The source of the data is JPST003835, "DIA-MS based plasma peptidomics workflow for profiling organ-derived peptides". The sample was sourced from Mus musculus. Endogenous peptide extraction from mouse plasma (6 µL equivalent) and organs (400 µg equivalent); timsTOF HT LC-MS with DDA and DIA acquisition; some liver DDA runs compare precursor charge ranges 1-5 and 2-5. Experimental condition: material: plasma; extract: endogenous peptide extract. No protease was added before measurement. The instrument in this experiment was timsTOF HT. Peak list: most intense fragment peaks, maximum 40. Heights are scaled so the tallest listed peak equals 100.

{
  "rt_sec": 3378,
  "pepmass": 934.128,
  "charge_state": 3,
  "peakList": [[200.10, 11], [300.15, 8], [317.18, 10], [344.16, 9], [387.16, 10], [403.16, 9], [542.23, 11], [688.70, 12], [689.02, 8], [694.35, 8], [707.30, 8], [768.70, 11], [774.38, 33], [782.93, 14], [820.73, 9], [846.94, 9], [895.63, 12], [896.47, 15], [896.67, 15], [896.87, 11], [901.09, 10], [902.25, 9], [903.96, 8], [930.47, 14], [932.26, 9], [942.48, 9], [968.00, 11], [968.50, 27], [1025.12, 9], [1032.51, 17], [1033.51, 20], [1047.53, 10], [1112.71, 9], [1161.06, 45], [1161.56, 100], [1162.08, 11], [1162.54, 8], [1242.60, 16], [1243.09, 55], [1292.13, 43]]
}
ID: (+42.01)-AMVSEFLKQARFLENQEQEYVQA
Posterior probability: 90%
PTMs: acetylation on the N-terminus
Elemental formula: C124H190N32O40S
Backbone bonds with an ion: 9 of 22
Protein: Annexin A1 (Anxa1, P10107)
Organism: Mus musculus
Measured neutral mass: 2799.362 Da
Order taken from the database: A1-V3, S4-F6, L7-E14, Q18-E19, Q22-A23
Peak identities: {"200.10": "y2-H2O", "300.15": "y3-NH3", "344.16": "b3", "542.23": "b5-H2O", "707.30": "b6", "846.94": "b14^2", "903.96": "b15^2", "930.47": "b8-H2O", "968.00": "b16^2", "1032.51": "b17^2", "1047.53": "y17^2", "1161.06": "b19^2", "1161.56": "b19^2 13C", "1242.60": "b20^2", "1292.13": "b21^2"}